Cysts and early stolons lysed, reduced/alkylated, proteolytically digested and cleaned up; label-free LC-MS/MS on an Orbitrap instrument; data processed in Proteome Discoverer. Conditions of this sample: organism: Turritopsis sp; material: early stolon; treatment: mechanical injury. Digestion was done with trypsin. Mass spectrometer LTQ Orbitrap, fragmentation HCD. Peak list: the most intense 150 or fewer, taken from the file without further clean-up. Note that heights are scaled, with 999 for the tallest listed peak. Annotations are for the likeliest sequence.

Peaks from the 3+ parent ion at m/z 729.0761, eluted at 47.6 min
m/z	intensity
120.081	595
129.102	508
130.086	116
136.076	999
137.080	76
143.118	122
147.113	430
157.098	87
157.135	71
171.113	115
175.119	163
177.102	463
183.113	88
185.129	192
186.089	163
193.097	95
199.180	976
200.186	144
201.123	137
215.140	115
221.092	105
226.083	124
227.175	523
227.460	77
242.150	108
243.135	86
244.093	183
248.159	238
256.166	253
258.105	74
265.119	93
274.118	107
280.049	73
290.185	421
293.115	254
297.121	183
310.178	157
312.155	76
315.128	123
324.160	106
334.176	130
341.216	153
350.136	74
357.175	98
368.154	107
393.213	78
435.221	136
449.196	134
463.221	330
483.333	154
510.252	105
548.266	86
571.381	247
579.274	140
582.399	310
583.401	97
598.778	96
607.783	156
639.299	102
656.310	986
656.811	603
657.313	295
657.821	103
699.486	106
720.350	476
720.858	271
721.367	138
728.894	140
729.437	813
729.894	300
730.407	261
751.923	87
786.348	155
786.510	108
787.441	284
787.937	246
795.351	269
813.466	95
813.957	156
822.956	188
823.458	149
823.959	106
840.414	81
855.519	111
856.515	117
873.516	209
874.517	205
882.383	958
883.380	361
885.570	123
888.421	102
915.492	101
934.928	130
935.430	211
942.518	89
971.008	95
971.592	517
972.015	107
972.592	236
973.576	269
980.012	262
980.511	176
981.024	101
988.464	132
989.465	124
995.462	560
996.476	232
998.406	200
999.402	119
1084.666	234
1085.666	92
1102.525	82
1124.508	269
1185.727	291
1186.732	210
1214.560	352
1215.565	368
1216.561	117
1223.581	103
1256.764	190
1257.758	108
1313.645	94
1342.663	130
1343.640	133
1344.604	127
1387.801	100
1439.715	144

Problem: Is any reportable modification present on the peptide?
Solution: None to report.

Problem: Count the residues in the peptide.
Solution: The peptide has 21 residues.

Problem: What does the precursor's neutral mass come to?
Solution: From (m/z − 1.00728) × 3 we get 2184.206 Da.

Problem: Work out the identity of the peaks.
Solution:
129.10  y1-H2O
130.09  y1-NH3
147.11  y1
199.18  a2
200.19  a2 isotope
227.18  b2
248.16  y2
297.12  int(ENA-H2O)
315.13  int(ENA)
357.18  int(LEN)
571.38  y5
699.49  y6
751.92  y14++
787.44  y15++
787.94  y15++ isotope
813.96  y16-H2O++
822.96  y16++
823.46  y16++ isotope
823.96  y16++ 2nd isotope
915.49  y18++
971.01  y19-H2O++
971.59  y9
972.59  y9 isotope
980.01  y19++
980.51  y19++ isotope
1084.67  y10
1085.67  y10 isotope
1185.73  y11
1186.73  y11 isotope
1256.76  y12
1257.76  y12 isotope
1387.80  y13

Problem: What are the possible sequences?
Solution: LLENAAADMATISGQKPLITK (very likely)

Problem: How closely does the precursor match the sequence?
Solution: Theoretical m/z 729.0681; mass error +11.0 ppm.